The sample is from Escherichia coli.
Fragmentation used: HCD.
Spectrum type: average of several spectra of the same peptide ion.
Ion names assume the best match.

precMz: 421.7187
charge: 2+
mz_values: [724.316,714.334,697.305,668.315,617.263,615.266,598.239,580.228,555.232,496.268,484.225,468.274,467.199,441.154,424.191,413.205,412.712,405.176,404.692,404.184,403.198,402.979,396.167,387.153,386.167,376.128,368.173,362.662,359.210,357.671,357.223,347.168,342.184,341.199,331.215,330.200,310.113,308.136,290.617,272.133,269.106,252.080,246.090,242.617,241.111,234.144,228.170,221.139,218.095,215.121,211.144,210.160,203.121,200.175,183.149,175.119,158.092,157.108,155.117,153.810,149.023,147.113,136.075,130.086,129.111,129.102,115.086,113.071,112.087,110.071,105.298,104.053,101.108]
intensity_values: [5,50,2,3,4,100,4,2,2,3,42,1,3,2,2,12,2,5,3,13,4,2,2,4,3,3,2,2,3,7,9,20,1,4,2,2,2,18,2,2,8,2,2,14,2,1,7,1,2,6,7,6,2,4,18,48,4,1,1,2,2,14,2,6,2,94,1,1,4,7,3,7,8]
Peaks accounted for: 175.119 = y1+ +R, 347.168 = y3+ +GD, 484.225 = y4+ +H, 242.617 = y4++, 615.266 = y5+ +M, 308.136 = y5++, 714.334 = y6+ +V, 357.671 = y6++, 228.170 = b2+ +KV, 359.210 = b3+ +M, 496.268 = b4+ +H, 668.315 = b6+ +GD, 157.108 = y1-H2O+, 158.092 = y1-NH3+, 272.133 = y2-H2O+, 467.199 = y4-NH3+, 598.239 = y5-NH3+, 697.305 = y6-NH3+, 210.160 = b2-H2O+, 211.144 = b2-NH3+, 341.199 = b3-H2O+, 342.184 = b3-NH3+, 101.108 = a1+, 200.175 = a2+, 331.215 = a3+, 468.274 = a4+, 412.712 = parent-H2O++, 413.205 = parent-NH3++, 241.111 = internal-MH-CO, 269.106 = internal-MH, 310.113 = internal-HGD, 368.173 = internal-VMH, 441.154 = internal-MHGD, 104.053 = immonium M, 110.071 = immonium H, 112.087 = immonium R-NH3, 129.111 = immonium R
Top hit: KVMHGDR
Match confidence: 98%
Other candidates: none close
Modifications: none | Molecular formula: C34H59N13O10S | Theoretical neutral mass: 841.4229 Da | Source protein: Exoribonuclease 2 (rnb, P30850) | Position in protein: 53-59 | Stretches of unproven order: G5-D6